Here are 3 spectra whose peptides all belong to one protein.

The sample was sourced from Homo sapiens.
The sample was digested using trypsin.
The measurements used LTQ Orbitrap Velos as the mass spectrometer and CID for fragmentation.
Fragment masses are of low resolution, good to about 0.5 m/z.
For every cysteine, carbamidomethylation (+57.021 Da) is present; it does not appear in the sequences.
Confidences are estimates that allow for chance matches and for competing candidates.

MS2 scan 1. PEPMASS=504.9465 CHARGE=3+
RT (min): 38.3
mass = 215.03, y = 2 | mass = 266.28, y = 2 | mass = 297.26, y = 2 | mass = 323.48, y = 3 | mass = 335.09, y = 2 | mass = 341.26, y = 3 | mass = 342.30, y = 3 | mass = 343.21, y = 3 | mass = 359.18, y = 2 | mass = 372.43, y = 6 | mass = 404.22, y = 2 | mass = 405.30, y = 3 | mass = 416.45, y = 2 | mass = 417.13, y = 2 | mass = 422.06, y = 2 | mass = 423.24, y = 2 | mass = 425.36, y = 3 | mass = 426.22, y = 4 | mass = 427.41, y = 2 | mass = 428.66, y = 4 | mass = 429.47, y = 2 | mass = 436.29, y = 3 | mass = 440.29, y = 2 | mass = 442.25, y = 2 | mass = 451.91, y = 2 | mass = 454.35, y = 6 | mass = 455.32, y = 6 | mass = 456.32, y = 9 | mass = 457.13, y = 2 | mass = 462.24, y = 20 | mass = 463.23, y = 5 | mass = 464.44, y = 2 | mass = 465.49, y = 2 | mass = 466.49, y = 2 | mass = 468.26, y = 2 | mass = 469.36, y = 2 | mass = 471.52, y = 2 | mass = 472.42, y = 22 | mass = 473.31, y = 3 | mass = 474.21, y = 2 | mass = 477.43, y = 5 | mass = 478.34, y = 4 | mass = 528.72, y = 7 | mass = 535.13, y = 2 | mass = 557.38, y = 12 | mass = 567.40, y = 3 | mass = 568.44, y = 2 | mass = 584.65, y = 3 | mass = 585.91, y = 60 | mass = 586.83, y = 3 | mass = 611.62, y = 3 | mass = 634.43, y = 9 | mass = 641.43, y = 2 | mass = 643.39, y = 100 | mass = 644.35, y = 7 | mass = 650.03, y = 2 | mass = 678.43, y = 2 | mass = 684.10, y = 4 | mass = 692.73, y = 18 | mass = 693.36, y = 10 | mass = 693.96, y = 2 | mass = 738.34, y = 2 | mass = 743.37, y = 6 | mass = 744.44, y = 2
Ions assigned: 643.39 is y12++, 585.91 is y11++, 472.42 is y8++, 462.24 is y13+++, 692.73 is y13++, 557.38 is y10++, 634.43 is y12-H2O++, 456.32 is y13-H2O+++, 743.37 is y6+, 744.44 is y6+ isotope
Peptide call: GAVDGGLSIPHSTK[Label:13C(6)15N(2)]R[Label:13C(6)15N(4)] (prob. 99%)

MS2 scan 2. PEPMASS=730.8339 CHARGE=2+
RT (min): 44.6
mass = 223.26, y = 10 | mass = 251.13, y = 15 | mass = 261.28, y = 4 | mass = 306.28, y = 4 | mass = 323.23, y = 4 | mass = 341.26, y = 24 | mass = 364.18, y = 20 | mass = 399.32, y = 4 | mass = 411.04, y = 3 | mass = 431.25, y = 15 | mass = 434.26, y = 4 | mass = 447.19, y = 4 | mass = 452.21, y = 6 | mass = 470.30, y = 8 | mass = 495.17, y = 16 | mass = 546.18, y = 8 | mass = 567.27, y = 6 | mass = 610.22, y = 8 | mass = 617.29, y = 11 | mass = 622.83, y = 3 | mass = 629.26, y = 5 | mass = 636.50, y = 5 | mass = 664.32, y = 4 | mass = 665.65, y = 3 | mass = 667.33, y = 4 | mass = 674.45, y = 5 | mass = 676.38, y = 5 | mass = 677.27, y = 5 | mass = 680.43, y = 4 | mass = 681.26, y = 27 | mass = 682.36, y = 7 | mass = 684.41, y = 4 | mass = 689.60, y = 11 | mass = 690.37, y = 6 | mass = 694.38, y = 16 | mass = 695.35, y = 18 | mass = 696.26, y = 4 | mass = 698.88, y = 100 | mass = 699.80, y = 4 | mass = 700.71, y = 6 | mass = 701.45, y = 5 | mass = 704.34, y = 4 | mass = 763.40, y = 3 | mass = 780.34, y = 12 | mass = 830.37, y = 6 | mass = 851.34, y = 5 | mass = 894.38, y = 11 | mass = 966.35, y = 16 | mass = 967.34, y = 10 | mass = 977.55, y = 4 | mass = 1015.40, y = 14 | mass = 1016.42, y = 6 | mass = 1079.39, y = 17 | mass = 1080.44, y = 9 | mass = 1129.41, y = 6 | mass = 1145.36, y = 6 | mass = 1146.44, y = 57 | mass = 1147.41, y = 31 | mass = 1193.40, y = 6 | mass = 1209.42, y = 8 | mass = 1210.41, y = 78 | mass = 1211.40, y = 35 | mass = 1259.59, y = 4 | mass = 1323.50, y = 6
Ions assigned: 1210.41 is y10+, 1211.40 is y10+ isotope, 681.26 is y5+ or b6+, 341.26 is b6++, 364.18 is b3-H2O+, 1079.39 is y9+, 966.35 is b9+, 495.17 is y3+, 251.13 is b2+, 780.34 is y6+ or b7+, 894.38 is y7+, 967.34 is b9+ isotope, 223.26 is a2+, 1080.44 is y9+ isotope, 610.22 is y4+, 1323.50 is y11+, 1129.41 is b10+, 567.27 is b5+, 1193.40 is y10-NH3+, 851.34 is b8+, 1259.59 is b11-NH3+
Peptide call: HIMGQNVADYM[Oxidation]R[Label:13C(6)15N(4)] (prob. 90%)

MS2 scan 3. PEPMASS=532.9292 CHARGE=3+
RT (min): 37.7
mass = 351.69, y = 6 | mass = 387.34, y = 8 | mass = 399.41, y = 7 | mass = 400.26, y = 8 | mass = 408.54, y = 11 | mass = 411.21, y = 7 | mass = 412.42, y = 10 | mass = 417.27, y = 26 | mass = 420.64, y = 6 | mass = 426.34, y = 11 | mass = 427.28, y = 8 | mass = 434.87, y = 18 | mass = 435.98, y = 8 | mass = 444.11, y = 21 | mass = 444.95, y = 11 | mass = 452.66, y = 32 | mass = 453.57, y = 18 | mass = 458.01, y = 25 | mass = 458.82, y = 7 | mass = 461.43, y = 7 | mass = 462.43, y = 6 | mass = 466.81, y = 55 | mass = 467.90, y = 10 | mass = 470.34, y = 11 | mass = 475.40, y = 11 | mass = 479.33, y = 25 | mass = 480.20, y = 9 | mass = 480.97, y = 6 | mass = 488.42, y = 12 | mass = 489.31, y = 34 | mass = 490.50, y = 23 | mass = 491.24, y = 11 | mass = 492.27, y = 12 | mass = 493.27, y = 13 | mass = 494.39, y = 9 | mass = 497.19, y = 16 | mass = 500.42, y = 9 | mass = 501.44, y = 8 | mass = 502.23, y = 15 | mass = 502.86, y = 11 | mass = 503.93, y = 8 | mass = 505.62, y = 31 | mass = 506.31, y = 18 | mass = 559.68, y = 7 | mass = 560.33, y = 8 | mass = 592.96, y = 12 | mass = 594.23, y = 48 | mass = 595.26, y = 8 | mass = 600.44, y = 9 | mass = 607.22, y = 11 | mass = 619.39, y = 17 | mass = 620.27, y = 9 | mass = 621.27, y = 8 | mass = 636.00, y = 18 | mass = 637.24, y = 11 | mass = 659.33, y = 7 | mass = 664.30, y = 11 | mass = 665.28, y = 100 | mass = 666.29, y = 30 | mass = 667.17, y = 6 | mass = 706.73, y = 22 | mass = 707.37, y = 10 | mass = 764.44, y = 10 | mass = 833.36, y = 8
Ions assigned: 665.28 is y5+, 466.81 is b8++, 594.23 is y4+, 666.29 is y5+ isotope, 417.27 is b7++, 479.33 is y3+, 706.73 is b12++, 502.23 is b9++, 764.44 is y6+, 480.20 is y3+ isotope, 387.34 is b3+, 833.36 is b7+, 595.26 is y4+ isotope, 559.68 is b10++
Peptide call: K[Label:13C(6)15N(2)]HIM[Oxidation]GQNVADYMR[Label:13C(6)15N(4)] (prob. 99%)

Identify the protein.
Large ribosomal subunit protein uL18 (RPL5, P46777).

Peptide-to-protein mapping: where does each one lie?
GAVDGGLSIPHSTKR (165-179), KHIMGQNVADYMR (197-209), HIMGQNVADYMR (198-209).

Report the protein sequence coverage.
28 of its 297 residues (9%).